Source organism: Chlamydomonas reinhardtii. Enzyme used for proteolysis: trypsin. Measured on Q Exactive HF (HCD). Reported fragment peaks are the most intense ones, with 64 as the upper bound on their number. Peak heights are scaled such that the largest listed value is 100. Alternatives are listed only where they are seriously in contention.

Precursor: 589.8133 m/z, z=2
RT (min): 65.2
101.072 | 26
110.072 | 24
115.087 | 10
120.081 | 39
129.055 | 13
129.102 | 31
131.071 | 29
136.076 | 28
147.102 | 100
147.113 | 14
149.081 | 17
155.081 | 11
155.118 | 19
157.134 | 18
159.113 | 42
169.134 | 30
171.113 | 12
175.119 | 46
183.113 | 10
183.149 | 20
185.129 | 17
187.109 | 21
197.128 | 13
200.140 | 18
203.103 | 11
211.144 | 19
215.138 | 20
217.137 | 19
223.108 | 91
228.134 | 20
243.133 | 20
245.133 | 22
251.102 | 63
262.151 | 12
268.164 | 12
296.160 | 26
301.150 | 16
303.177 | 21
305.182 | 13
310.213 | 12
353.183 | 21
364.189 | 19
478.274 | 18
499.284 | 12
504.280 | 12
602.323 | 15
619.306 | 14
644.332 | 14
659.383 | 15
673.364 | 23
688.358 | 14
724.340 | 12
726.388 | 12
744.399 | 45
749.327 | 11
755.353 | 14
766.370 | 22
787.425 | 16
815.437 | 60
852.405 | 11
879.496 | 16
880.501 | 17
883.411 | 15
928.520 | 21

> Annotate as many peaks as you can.
  175.119 y1 +R
  602.323 y5
  673.364 y6 +A
  744.399 y7 +A
  815.437 y8 +A
  928.520 y9 +L
  251.102 b2 +SY
  364.189 b3 +L
  726.388 y7-H2O
  223.108 a2
  136.076 imm. Y

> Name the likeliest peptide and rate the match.
SYLAAANEALR
Assignment confidence: near certain

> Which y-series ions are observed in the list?
y1, y5, y6, y7, y8 and y9.

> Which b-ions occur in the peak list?
b2 and b3.

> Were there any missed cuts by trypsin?
None were missed.